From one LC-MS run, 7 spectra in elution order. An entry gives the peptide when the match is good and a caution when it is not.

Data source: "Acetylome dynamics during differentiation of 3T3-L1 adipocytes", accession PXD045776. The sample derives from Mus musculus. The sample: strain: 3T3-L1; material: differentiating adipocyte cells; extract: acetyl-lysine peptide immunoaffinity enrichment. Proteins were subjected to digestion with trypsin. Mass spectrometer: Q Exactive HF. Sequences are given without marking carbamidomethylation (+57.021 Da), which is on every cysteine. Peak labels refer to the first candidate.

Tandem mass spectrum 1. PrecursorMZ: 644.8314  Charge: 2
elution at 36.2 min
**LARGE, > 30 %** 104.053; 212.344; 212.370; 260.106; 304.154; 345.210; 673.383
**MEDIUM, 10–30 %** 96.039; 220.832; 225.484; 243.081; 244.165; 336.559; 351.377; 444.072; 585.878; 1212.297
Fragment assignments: 244.165 y2+, 345.210 y3+, 673.383 y6+, 260.106 b2+, 243.081 b2-NH3+, 104.053 immonium M
Putative peptide: MQENITGK(ac)TPK (strong)
From protein: Ribosomal L1 domain-containing protein 1 (Rsl1d1, Q8BVY0)
Order not fixed by the main ion series: M1-Q2, E3-I5, T6-K8, P10-K11

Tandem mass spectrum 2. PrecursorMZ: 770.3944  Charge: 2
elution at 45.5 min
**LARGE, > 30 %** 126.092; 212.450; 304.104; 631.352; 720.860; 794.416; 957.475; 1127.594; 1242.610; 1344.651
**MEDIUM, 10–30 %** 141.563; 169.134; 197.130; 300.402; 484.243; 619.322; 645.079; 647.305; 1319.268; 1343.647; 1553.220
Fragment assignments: 631.352 y6+, 794.416 y7+, 957.475 y8+, 1127.594 y9+, 1242.610 y10+, 1343.647 y11+, 720.860 y12++, 197.130 b2+, 169.134 a2+, 484.243 internal PTDK(ac), 647.305 internal PTDK(ac)Y, 126.092 immonium K(ac)-NH3, 1344.651 y11+ 13C
Putative peptide: VPTDK(ac)YYGAQTVR (very strong)
From protein: Fumarate hydratase, mitochondrial (Fh, P97807)
Order not fixed by the main ion series: G8-R13

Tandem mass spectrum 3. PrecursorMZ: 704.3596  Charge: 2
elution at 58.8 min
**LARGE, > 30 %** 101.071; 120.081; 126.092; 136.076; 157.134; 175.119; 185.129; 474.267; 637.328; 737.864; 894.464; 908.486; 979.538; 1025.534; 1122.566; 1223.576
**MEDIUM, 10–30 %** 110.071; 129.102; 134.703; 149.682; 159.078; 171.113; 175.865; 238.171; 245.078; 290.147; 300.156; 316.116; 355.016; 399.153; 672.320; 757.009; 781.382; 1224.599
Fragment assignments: 175.119 y1+, 290.147 y2+, 474.267 y4+, 637.328 y5+, 908.486 y7+, 1223.576 y10+, 185.129 b2+, 300.156 b3+, 157.134 a2+, 245.078 internal DE, 316.116 internal DEA, 126.092 immonium K(ac)-NH3, 136.076 immonium Y
Putative peptide: ALDEATK(ac)YALDR (very strong)
From protein: Medium-chain specific acyl-CoA dehydrogenase, mitochondrial (Acadm, P45952)
Order not fixed by the main ion series: A1-L2, E4-A5, T6-K7, A9-L10

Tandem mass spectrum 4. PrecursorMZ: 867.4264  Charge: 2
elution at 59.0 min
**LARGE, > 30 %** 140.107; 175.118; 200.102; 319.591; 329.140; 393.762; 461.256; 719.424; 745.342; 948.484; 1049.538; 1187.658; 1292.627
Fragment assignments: 175.118 y1+, 719.424 y5+, 948.484 y7+, 1049.538 y8+, 1292.627 y10+, 200.102 b2+, 329.140 b3+
Putative peptide: AQEIDQTNDFK(ac)NLR (very strong)
From protein: Isovaleryl-CoA dehydrogenase, mitochondrial (Ivd, Q9JHI5)
Order not fixed by the main ion series: A1-Q2, D5-Q6, N8-D9, F10-L13

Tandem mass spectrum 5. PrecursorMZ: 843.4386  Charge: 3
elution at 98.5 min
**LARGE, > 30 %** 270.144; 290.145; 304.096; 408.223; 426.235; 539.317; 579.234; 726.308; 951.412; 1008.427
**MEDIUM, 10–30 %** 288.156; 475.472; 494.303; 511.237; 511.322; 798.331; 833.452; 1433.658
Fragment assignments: 290.145 y2+, 579.234 y5+, 726.308 y6+, 951.412 y9+, 1008.427 y10+, 1433.658 y15+, 288.156 b3+, 270.144 b3-H2O+, 426.235 b5-H2O+, 539.317 b6-H2O+
Putative peptide: SSIVGLPASK(ac)LGGPTLGPGAFSSDDR (strong)
From protein: Histone-lysine N-methyltransferase 2D (Kmt2d, Q6PDK2)
Order not fixed by the main ion series: S1-I3, V4-L11, G12-L16, P18-A20, S22-D24, D25-R26

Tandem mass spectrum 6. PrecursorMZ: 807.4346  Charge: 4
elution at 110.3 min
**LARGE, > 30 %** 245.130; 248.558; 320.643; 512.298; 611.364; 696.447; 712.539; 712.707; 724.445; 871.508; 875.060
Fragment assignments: 512.298 b4+, 611.364 b5+, 724.445 b6+, 871.508 b7+, 696.447 a6+, 245.130 internal FP
Putative peptide: RLNQVIFPVSYNDK(ac)FYKDVLEVGELAK (very weak) or RLNQVIFPVSYNDKFYK(ac)DVLEVGELAK (very weak) or RLNQVIFPVSYNDKFYKDVLEVGELAK(ac) (very weak)
These differ only in where the modification sits.

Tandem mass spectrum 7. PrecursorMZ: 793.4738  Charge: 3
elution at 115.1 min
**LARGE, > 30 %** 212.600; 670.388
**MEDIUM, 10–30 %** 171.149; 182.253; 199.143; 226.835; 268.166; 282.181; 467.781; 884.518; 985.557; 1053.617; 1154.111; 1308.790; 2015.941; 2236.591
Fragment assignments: 670.388 y5+, 884.518 y7+, 985.557 y8+, 1308.790 y11+, 199.143 b2+, 282.181 b3-H2O+, 171.149 a2+, 268.166 internal PGL
Putative peptide: VVTIAPGLFATPLLTTLPEK(ac)VR (weak)